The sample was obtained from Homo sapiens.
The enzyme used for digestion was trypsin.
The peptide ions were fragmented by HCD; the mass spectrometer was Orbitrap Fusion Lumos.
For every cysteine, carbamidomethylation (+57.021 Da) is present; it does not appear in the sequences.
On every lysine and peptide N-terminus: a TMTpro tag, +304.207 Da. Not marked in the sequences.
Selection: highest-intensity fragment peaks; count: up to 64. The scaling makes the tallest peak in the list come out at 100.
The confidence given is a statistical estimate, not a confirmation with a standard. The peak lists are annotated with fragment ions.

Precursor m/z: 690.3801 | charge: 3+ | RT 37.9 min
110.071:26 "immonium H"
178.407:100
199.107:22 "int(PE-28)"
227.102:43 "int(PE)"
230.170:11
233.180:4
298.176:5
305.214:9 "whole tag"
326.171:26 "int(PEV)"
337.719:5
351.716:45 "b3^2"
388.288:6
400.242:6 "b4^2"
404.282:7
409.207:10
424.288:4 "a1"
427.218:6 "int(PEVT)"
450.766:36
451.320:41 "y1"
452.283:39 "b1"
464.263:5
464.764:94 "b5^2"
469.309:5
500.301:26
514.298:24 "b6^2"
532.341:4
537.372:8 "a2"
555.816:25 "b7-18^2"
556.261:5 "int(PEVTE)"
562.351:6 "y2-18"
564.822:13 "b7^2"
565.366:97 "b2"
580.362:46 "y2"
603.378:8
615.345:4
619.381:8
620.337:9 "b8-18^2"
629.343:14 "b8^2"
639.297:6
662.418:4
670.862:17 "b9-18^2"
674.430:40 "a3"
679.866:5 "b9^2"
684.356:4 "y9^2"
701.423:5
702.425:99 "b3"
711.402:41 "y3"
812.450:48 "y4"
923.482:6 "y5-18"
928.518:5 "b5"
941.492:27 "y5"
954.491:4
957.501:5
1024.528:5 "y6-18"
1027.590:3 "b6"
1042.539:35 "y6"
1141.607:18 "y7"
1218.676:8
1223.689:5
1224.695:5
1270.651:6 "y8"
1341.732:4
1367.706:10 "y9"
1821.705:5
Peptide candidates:
1) FLHPEVTETMEK (0.99)
Intensity explained: 77%; Cleavages seen: 11 of 11; From protein: Ubiquitin-like protein 4A (UBL4A, P11441); Species: Homo sapiens; Neutral mass: 2068.118 Da